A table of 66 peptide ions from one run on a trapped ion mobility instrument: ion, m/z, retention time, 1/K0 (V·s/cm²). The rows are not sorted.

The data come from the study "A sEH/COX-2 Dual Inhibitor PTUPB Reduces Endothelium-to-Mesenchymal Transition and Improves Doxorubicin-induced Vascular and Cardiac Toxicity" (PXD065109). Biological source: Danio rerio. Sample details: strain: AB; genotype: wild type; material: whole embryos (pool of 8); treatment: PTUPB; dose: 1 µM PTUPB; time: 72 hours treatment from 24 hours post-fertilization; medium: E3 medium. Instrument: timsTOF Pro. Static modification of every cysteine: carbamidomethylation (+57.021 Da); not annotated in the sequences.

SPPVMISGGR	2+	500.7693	28.0	0.798
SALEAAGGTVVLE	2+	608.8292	44.3	0.877
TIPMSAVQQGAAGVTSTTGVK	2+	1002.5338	53.7	1.131
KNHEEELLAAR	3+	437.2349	23.8	0.734
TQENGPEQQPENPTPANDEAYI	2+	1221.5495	37.1	1.185
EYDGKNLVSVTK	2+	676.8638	27.7	0.933
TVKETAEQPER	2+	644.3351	17.5	0.874
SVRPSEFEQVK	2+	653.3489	26.4	0.923
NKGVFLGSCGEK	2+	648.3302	25.0	0.928
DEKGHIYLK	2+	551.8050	23.6	0.847
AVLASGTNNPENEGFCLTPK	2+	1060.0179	56.6	1.148
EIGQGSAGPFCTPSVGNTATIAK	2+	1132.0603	55.4	1.183
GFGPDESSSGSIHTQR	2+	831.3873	24.5	0.996
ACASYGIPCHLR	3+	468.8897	63.8	0.784
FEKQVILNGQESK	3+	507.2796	26.7	0.790
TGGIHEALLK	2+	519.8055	27.4	0.844
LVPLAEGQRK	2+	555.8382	24.8	0.880
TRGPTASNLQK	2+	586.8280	18.6	0.864
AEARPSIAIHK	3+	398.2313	22.7	0.712
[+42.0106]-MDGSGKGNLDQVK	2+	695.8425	26.7	0.964
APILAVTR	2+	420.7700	31.5	0.759
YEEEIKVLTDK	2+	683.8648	63.6	0.978
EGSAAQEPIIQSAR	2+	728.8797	27.6	0.948
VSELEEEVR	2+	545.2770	26.8	0.857
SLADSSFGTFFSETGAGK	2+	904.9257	66.5	1.066
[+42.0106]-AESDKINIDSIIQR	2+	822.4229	60.7	1.069
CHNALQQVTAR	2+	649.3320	23.8	0.914
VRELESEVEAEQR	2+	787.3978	58.2	0.992
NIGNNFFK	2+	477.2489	35.5	0.794
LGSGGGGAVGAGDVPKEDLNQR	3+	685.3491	57.6	0.901
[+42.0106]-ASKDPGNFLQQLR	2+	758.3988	61.8	1.015
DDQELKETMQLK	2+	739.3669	57.8	1.031
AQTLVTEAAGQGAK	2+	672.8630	26.6	0.939
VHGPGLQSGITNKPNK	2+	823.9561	23.1	1.039
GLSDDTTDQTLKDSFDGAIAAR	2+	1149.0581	64.1	1.164
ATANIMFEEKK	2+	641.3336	28.5	0.933
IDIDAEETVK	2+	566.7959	46.7	0.848
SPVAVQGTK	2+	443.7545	19.6	0.756
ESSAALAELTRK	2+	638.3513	29.5	0.950
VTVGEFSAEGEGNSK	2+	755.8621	45.8	0.958
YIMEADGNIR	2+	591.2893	51.8	0.843
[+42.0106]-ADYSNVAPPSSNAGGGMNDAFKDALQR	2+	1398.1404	56.2	1.312
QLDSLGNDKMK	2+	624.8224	24.3	0.913
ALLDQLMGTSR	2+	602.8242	66.6	0.871
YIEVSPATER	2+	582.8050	27.8	0.860
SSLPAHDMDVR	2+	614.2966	25.4	0.882
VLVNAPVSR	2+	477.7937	28.1	0.793
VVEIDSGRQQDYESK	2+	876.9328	24.2	1.085
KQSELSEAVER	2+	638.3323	22.8	0.916
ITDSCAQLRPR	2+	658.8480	23.2	0.966
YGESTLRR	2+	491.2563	58.2	0.815
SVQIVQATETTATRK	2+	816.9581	28.1	1.060
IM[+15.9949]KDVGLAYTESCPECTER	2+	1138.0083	60.0	1.179
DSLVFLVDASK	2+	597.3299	66.5	0.880
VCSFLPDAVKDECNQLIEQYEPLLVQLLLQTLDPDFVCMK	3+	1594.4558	69.5	1.234
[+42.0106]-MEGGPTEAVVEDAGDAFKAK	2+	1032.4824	61.0	1.245
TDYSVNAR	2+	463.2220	20.8	0.784
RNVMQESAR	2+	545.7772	18.1	0.829
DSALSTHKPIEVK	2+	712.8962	24.9	0.956
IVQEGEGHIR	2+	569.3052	20.1	0.878
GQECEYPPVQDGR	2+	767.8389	24.7	0.952
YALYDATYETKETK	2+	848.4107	62.8	1.069
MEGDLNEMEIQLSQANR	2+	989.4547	57.3	1.121
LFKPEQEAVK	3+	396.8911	25.6	0.731
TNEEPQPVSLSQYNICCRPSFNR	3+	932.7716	63.9	0.941
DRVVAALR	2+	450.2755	61.9	0.783